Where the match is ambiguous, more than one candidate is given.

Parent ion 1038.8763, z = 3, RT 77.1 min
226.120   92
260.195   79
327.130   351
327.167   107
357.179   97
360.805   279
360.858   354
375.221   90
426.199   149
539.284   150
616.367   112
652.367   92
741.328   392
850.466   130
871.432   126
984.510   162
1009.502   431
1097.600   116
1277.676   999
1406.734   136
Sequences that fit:
* AGVFAPNDVIIPAGPTGMEPTQTSFLQDLK (90%)
Molecular formula: C140H220N34O44S
Error: +10.5 ppm
Bonds covered: 9 of 29
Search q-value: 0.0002
Species: Dictyostelium discoideum
Observed mass: 3113.607 Da
Annotation: 260.195 -> y2 | 375.221 -> y3 | 616.367 -> y5 | 850.466 -> y7 | 1277.676 -> y11 | 1406.734 -> y12 | 1009.502 -> y19²⁺ | 871.432 -> b9 | 984.510 -> b10 | 1097.600 -> b11 | 226.120 -> PAG internal | 327.130 -> PND internal | 327.167 -> PTQ internal | 357.179 -> LQD internal | 426.199 -> PNDV internal | 539.284 -> PNDVI internal | 652.367 -> PNDVII internal

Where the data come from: The sample originates from Dictyostelium discoideum. Digestion enzyme: trypsin. Setup: Q Exactive, HCD.